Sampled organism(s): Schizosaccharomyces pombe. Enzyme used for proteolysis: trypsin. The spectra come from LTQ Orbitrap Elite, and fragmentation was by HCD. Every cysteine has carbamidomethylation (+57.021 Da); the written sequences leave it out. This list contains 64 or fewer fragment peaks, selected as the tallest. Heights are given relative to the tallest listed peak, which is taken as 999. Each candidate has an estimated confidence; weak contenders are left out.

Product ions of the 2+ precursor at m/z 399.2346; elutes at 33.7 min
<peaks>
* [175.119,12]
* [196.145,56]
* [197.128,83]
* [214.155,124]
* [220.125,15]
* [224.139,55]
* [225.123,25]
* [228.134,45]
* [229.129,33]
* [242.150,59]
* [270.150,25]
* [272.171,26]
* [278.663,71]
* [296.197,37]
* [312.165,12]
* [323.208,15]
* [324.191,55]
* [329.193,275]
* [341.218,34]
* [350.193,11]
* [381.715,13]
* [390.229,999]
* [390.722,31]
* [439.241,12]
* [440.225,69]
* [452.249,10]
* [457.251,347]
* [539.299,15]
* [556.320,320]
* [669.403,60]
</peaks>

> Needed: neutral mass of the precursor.
That works out to 796.455 Da: (m/z − 1.00728) × 2.

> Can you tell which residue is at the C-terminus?
Residue: arginine (R).

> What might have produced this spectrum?
QLVQGPR
Reliability: confident, 99%

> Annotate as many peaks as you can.
175.119 [y1], 214.155 [a2], 224.139 [b2-18], 225.123 [b2-17], 228.134 [int. VQ], 229.129 [y4(2+)], 242.150 [b2], 270.150 [y5-17(2+)], 272.171 [y2], 278.663 [y5(2+)], 312.165 [y3-17], 323.208 [b3-18], 324.191 [b3-17], 329.193 [y3], 341.218 [b3], 390.229 [precursor-18(2+)], 390.722 [precursor-17(2+)], 439.241 [y4-18], 440.225 [y4-17], 452.249 [b4-17], 457.251 [y4], 556.320 [y5], 669.403 [y6]

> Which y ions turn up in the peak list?
y1, y2, y3, y4, y5 and y6.